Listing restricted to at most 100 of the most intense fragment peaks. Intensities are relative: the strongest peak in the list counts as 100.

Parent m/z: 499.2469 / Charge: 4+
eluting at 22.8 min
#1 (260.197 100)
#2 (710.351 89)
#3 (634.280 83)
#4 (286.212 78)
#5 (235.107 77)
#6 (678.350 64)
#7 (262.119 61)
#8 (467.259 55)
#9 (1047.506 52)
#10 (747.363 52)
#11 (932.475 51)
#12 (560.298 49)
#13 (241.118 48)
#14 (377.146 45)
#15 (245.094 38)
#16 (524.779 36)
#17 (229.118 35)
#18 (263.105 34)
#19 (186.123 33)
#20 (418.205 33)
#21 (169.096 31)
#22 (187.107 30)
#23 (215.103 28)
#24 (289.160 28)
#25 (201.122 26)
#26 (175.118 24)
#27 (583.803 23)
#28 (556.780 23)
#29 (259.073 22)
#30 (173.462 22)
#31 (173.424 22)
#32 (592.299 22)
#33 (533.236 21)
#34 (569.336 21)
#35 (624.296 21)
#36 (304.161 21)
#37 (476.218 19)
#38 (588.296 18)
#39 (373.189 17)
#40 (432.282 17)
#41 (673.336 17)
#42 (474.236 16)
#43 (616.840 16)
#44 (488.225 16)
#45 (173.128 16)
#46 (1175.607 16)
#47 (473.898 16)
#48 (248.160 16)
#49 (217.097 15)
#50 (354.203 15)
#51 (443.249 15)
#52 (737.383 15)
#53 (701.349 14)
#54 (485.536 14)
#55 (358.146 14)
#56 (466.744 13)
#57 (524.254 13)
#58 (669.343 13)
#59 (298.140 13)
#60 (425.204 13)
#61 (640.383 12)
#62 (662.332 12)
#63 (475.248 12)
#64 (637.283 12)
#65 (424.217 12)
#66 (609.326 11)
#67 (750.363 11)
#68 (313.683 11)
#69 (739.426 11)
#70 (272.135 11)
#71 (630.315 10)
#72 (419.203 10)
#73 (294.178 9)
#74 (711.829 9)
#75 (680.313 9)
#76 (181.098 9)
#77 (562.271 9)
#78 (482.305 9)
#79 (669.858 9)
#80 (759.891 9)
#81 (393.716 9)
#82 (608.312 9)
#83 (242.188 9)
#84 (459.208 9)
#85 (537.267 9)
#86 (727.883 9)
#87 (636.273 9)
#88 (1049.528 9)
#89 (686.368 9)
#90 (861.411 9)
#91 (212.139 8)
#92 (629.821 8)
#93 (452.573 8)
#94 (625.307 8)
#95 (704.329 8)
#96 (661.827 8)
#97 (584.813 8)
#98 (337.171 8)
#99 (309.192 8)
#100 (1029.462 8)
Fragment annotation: 175.118 (y1), 289.160 (y2), 418.205 (y3), 533.236 (y4), 634.280 (y5), 747.363 (y6), 932.475 (y8), 466.744 (y8++), 1047.506 (y9), 524.254 (y9++), 1175.607 (y10), 588.296 (y10++), 661.827 (y11++), 710.351 (y12++), 473.898 (y12+++), 759.891 (y13++), 215.103 (b2), 476.218 (b4), 474.236 (b8++), 624.296 (b11++), 272.135 (y2-NH3), 629.821 (y11-CH4SO++), 678.350 (y12-CH4SO++), 701.349 (y12-H2O++), 727.883 (y13-CH4SO++), 187.107 (a2), 373.189 (internal PM[+15.9949]K), 377.146 (internal DFN), 459.208 (internal ITDE), 673.336 (internal PM[+15.9949]KDGK), 662.332 (y11++ M+1)
Candidate: VDFNVPM[+15.9949]KDGKITDENR
ID confidence: 0.99
Modifications: oxidation on M7
Precursor mass error: +0.5 ppm
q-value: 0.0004
From protein: Phosphoglycerate kinase (pgk, Q8RFN7)
Observed mass: 1992.958 Da

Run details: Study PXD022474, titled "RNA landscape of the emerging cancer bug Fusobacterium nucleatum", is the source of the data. The sample was sourced from Fusobacterium nucleatum subsp. nucleatum ATCC 23726. Proteins alkylated, acetone precipitated and trypsin digested; peptides desalted and analysed by nano LC-MS/MS on an Orbitrap Fusion with PicoView ion source. Sample details: strain: ATCC 23726. The digesting enzyme was trypsin. Instrument and fragmentation method: Orbitrap Fusion, HCD.